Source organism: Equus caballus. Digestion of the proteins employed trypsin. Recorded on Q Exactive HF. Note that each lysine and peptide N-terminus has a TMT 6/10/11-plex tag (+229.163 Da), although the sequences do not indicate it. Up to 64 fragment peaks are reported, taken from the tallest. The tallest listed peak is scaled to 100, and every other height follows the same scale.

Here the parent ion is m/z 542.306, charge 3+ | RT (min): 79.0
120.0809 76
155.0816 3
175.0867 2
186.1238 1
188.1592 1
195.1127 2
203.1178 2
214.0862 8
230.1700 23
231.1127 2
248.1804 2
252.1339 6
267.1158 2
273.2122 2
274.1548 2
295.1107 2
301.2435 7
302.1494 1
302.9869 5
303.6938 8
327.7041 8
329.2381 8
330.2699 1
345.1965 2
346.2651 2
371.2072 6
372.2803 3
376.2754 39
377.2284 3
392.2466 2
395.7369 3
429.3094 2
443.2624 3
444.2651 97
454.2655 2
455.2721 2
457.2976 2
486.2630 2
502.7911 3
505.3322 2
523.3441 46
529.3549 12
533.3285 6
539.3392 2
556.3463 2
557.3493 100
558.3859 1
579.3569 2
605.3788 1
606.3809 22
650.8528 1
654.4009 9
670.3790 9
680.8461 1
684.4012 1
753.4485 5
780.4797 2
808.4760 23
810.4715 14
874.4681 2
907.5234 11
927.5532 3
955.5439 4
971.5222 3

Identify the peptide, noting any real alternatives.
#1 VDLPPGFM[Oxidation]FK, 0.99

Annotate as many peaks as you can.
376.28 y1 +K, 523.34 y2 +F, 670.38 y3 +M[Oxidation], 874.47 y5 +GF, 971.52 y6 +P, 486.26 y6 2+, 329.24 b1 +V, 444.27 b2 +D, 557.35 b3 +L, 654.40 b4 +P, 808.48 b6 +PG, 955.54 b7 +F, 505.33 y2-H2O, 606.38 y3-CH4SO, 753.45 y4-CH4SO, 810.47 y5-CH4SO, 907.52 y6-CH4SO, 454.27 y6-CH4SO 2+, 539.34 b3-H2O, 301.24 a1, 529.35 a3, 780.48 a6, 927.55 a7, 155.08 internal PG, 195.11 internal PP, 252.13 internal PPG, 267.12 internal FM[Oxidation]-CO, 295.11 internal FM[Oxidation], 302.15 internal PGF, 120.08 immonium F, 230.17 cleaved tag

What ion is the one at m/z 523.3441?
m/z 523.3441 = y2; the last 2 residues (FK), charge 1+.

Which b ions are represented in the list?
b1, b2, b3, b4, b6 and b7.

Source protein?
Myc box-dependent-interacting protein 1 (BIN1, A0A3Q2KPL5), residues 516 to 525.